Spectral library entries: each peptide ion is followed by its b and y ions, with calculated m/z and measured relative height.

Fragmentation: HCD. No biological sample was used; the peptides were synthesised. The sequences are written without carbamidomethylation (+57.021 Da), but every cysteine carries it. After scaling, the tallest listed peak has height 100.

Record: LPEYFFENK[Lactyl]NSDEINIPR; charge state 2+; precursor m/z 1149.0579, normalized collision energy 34
175.119=46 y1
211.144=47 b2
272.172=100 y2
340.187=48 b3
499.299=22 y4
503.250=18 b4
612.383=31 y5
741.425=45 y6
797.387=21 b6
856.452=14 y7
1040.472=23 b8
1057.527=78 y9
1257.643=32 y10
1371.686=72 y11
1500.729=58 y12
1647.797=55 y13
1794.866=29 y14

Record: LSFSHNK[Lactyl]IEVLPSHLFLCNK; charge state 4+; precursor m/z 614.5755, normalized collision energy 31
147.113=100 y1
201.123=96 b2
443.245=6 y11+++
443.725=15 b7++
486.259=34 y12+++
500.267=21 b8++
564.788=53 b9++
572.283=2 b5
592.321=21 b15+++
686.326=22 b6
728.884=25 y12++
770.396=12 b19+++
781.404=9 y19+++
794.423=12 y6
886.442=59 b7
931.482=5 y7
961.512=6 b16++
1011.035=20 y16++
1018.514=6 y8
1128.568=20 b9
1227.637=3 b10
1569.846=6 y13

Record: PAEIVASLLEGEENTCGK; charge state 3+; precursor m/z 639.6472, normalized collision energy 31
147.113=75 y1
169.097=6 b2
204.134=18 y2
298.140=45 b3
364.165=32 y3
411.224=31 b4
447.685=1 y8++
465.213=44 y4
510.292=29 b5
579.255=28 y5
581.329=37 b6
668.361=39 b7
708.298=43 y6
781.445=32 b8
894.362=100 y8
894.529=2 b9
1023.405=36 y9
1136.489=11 y10
1249.573=2 y11
1336.605=1 y12
1407.642=2 y13

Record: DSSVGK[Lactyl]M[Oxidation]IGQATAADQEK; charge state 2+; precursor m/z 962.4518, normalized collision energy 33
147.113=15 y1
276.155=17 y2
290.098=10 b3
404.214=11 y3
519.241=30 y4
590.278=35 y5
661.315=42 y6
762.363=52 y7
793.340=12 b7
833.400=47 y8
961.458=12 y9
1018.480=100 y10
1131.564=60 y11
1278.599=30 y12
1535.737=16 y14